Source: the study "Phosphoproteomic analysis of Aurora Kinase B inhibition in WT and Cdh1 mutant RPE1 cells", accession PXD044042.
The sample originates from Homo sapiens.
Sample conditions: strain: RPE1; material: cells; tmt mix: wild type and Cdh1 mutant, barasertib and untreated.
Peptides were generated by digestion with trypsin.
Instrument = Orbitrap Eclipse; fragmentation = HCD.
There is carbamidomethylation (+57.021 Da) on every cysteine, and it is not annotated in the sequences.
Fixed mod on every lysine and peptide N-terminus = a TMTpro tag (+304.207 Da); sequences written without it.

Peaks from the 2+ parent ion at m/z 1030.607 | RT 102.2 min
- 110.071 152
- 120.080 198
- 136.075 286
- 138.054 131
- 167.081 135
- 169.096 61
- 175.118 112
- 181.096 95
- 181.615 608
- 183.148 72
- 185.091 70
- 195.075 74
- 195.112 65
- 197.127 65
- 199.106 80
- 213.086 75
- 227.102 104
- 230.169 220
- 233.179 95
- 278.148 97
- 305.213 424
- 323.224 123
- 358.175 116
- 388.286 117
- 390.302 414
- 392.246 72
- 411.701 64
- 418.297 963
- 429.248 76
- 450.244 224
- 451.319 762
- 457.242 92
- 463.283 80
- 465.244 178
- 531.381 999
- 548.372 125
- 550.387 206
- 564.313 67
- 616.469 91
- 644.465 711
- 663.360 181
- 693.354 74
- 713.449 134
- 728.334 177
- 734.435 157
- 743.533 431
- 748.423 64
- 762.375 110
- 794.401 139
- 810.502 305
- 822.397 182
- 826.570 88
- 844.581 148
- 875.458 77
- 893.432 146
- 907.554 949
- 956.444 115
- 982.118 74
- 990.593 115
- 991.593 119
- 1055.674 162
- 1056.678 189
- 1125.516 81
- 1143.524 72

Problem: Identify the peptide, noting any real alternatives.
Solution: ILIVTQT[+79.9663]PPYVK [confident]

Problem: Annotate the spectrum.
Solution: 136.075 = imm. Y, 195.112 = internal-PP, 305.213 = cleaved tag, 358.175 = internal-PPY, 390.302 = a1+, 418.297 = b1+, 451.319 = y1+, 457.242 = internal-PPYV, 531.381 = b2+, 550.387 = y2+, 616.469 = a3+, 644.465 = b3+, 713.449 = y3+, 743.533 = b4+, 810.502 = y4+, 826.570 = b5-H2O+, 844.581 = b5+, 907.554 = y5+, 990.593 = y6-H3PO4+, 991.593 = y6-H3PO4+ isotope, 1055.674 = b7-H3PO4+, 1056.678 = b7-H3PO4+ isotope

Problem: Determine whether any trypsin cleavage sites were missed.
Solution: There are none.

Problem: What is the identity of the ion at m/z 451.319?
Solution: That's y1+ at m/z 451.319, in other words the last residue (K), charge 1+.

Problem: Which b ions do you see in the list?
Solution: b1, b2, b3, b4 and b5.